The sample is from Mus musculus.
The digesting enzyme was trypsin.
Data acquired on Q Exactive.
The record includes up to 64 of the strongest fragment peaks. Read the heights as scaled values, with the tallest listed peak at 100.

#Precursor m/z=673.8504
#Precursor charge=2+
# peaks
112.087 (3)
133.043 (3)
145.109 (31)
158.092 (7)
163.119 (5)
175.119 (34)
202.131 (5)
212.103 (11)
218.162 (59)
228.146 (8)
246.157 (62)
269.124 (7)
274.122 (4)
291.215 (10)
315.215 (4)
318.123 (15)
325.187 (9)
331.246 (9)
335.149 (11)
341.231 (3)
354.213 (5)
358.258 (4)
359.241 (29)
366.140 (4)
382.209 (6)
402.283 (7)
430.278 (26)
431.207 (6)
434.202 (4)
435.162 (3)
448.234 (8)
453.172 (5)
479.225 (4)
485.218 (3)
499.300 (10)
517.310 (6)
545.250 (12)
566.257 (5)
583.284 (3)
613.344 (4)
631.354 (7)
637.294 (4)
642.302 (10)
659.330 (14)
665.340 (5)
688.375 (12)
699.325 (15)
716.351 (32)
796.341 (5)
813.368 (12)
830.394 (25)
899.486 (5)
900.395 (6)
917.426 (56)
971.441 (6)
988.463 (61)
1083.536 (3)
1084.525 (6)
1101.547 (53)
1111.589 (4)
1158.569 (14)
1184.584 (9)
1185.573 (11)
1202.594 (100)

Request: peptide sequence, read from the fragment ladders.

Precursor: m/z 673.8504; charge: 2+; neutral mass: 1345.686 Da.

The y series is read from the C-terminus and starts from water plus a proton (19.018):
y1 175.119: +156.101 = R
y2 335.149: +160.030 = C(+57.02)
y3 448.234: +113.085 = L/I
y5 659.330: +211.096 = maybe N + P; order not shown
y6 716.351: +57.021 = G
y7 830.394: +114.043 = N
y8 917.426: +87.032 = S
y9 988.463: +71.037 = A
y10 1101.547: +113.084 = L/I
MH+ minus the last y ion: 245.15 = T with the terminal +144.10

b series, read from the N-terminus, starting from a proton (1.007):
b1 246.157: +245.150 = T with the terminal +144.10
b2 359.241: +113.084 = L/I
b3 430.278: +71.037 = A
b4 517.310: +87.032 = S
b5 631.354: +114.044 = N
b6 688.375: +57.021 = G

Result: [iTRAQ4plex]-TLASNG[211.096 Da]LC[Carbamidomethyl]R, incomplete where a mass is shown. I and L are not distinguished.

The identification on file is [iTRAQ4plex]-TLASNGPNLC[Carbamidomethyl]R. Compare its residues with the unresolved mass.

- PN: calculated 211.096, observed 211.096
Calculated mass 1345.689 Da; observed 1345.686 Da.

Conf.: secure
Identified fragments:
m/z 175.119: y1
m/z 335.149: y2
m/z 448.234: y3
m/z 659.330: y5
m/z 716.351: y6
m/z 830.394: y7
m/z 917.426: y8
m/z 988.463: y9
m/z 1101.547: y10
m/z 246.157: b1
m/z 359.241: b2
m/z 430.278: b3
m/z 517.310: b4
m/z 631.354: b5
m/z 688.375: b6
m/z 158.092: y1-NH3
m/z 318.123: y2-NH3
m/z 431.207: y3-NH3
m/z 545.250: y4-NH3
m/z 642.302: y5-NH3
m/z 699.325: y6-NH3
m/z 813.368: y7-NH3
m/z 900.395: y8-NH3
m/z 971.441: y9-NH3
m/z 1083.536: y10-H2O
m/z 1084.525: y10-NH3
m/z 341.231: b2-H2O
m/z 499.300: b4-H2O
m/z 613.344: b5-H2O
m/z 218.162: a1
m/z 331.246: a2
m/z 402.283: a3
m/z 665.340: p-NH3(2+)
m/z 212.103: internal PN
m/z 269.124: internal NGP
m/z 274.122: internal LC[Carbamidomethyl]
m/z 325.187: internal PNL
m/z 382.209: internal GPNL
m/z 485.218: internal PNLC[Carbamidomethyl]
m/z 112.087: Imm-R-NH3
m/z 133.043: Imm-C(cam)
m/z 145.109: intact tag